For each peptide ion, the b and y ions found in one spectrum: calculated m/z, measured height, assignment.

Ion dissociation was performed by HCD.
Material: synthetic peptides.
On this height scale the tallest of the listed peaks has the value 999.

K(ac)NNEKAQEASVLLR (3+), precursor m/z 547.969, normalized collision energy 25
1114.658|10[y10] 1055.512|30[b9] 986.563|80[y9]
984.474|60[b8] 915.526|120[y8] 855.432|100[b7]
787.467|569[y7] 736.397|639[y13++] 727.373|170[b6]
679.375|899[y12++] 677.852|30[b12++] 658.425|709[y6]
656.336|50[b5] 622.354|160[y11++] 621.310|50[b11++]
587.388|999[y5] 571.775|200[b10++] 557.833|130[y10++]
528.259|599[b9++] 500.355|280[y4] 493.785|10[y9++]
492.741|539[b8++] 458.267|60[y8++] 428.220|320[b7++]
401.287|390[y3] 399.199|60[b3] 364.190|80[b6++]
329.716|30[y6++] 328.672|10[b5++] 294.197|30[y5++]
288.203|120[y2] 285.156|250[b2] 250.681|10[y4++]
200.103|30[b3++] 175.119|80[y1]

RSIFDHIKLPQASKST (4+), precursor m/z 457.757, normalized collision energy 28
869.463|133[b7] 756.379|200[b6] 747.415|200[b13++]
718.373|200[y7] 703.899|67[b12++] 668.380|67[b11++]
662.865|67[y12++] 621.320|133[y6] 619.320|932[b5]
605.351|200[y11++] 570.321|466[b15+++] 555.825|799[b9++]
541.311|333[b14+++] 536.822|400[y10++] 504.293|200[b4]
499.283|533[b8++] 498.612|67[b13+++] 493.262|999[y5]
480.280|266[y9++] 469.602|200[b12+++] 445.923|599[b11+++]
435.235|333[b7++] 422.225|400[y4] 416.232|67[y8++]
403.903|799[y11+++] 403.236|599[b10+++] 378.693|932[b6++]
370.885|133[b9+++] 359.690|666[y7++] 357.224|400[b3]
335.193|133[y3] 207.098|266[y2] 120.066|999[y1]

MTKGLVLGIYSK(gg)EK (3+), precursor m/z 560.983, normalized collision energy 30
1051.578|40[y8] 938.494|310[y7] 913.554|150[b9]
881.473|100[y6] 800.470|529[b8] 775.451|40[y13++]
768.389|999[y5] 743.448|70[b7] 724.927|50[y12++]
630.364|250[b6] 605.325|599[y4] 531.296|80[b5]
526.293|20[y8++] 518.293|170[y3] 469.751|20[y7++]
457.281|20[b9++] 441.240|30[y6++] 418.212|20[b4]
400.739|50[b8++] 384.698|180[y5++] 361.190|10[b3]
315.686|10[b6++] 303.166|10[y4++] 276.155|50[y2]
233.095|20[b2] 147.113|30[y1]

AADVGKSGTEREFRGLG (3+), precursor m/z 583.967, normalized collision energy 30
839.929|40[y16++] 804.410|390[y15++] 746.897|210[y14++]
697.363|999[y13++] 678.357|20[y6] 668.852|140[y12++]
629.325|10[b7] 604.805|250[y11++] 561.289|60[y10++]
549.314|20[y5] 417.733|20[y7++] 414.198|20[b5]
357.177|30[b4] 258.108|350[b3] 143.081|130[b2]

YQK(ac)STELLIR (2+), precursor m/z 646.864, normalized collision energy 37
1129.658|40[y9] 1001.599|999[y8] 831.493|889[y7]
744.461|290[y6] 643.414|120[y5] 514.371|200[y4]
462.235|120[b3] 401.287|100[y3] 292.129|220[b2]
288.203|80[y2] 175.119|230[y1]

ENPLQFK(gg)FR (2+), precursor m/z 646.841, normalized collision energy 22
1049.589|210[y7] 971.495|10[b7] 952.536|30[y6]
839.452|220[y5] 729.357|20[b6] 711.394|260[y4]
564.325|70[y3] 525.298|999[y7++] 454.230|50[b4]
341.146|20[b3] 322.187|60[y2] 244.093|100[b2]
175.119|30[y1]

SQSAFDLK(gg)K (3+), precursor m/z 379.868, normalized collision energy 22
835.467|40[y6] 764.430|789[y5] 636.262|110[b6]
617.362|749[y4] 525.783|10[y8++] 521.235|80[b5]
502.335|440[y3] 461.753|360[y7++] 418.237|130[y6++]
389.251|480[y2] 382.719|470[y5++] 374.167|100[b4]
309.184|40[y4++] 303.130|100[b3] 251.671|80[y3++]
216.098|999[b2] 147.113|150[y1]